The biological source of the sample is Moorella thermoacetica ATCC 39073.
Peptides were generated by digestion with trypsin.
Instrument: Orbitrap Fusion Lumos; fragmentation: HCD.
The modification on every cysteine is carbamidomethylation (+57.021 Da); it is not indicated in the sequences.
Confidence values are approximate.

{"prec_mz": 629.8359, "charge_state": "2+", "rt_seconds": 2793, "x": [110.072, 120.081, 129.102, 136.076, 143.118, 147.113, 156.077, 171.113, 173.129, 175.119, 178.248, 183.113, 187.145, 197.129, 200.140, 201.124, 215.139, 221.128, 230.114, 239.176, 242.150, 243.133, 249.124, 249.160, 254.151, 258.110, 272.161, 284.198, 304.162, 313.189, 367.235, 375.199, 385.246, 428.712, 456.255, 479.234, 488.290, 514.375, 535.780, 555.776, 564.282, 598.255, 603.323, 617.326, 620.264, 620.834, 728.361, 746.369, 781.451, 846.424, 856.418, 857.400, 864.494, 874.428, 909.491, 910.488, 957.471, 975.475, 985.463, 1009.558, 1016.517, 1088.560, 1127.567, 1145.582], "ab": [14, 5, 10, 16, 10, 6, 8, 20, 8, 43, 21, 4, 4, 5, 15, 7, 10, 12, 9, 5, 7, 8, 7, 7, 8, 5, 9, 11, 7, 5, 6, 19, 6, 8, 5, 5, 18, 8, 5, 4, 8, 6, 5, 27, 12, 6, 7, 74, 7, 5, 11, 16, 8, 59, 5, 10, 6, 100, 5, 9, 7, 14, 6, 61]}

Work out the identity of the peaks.
y1 175.119 | y2 304.162 | y3 375.199 | y5 617.326 | y6 746.369 | y7 874.428 | y8 975.475 | y9 1088.560 | y10 1145.582 | b2 171.113 | b3 284.198 | b4 385.246 | y6-18 728.361 | y7-18 856.418 | y7-17 857.400 | y7-18^2 428.712 | y8-18 957.471 | y8-18^2 479.234 | y9-18^2 535.780 | y10-18 1127.567 | b4-18 367.235 | a2 143.118 | precursor-18^2 620.834 | int(LT-28) 187.145 | int(LT-18) 197.129 | int(LT) 215.139 | int(TQ) 230.114 | int(EL) 243.133 | int(GLT-18) 254.151 | int(QE) 258.110 | int(GLT) 272.161

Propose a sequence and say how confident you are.
IGLTQEELAER (99%)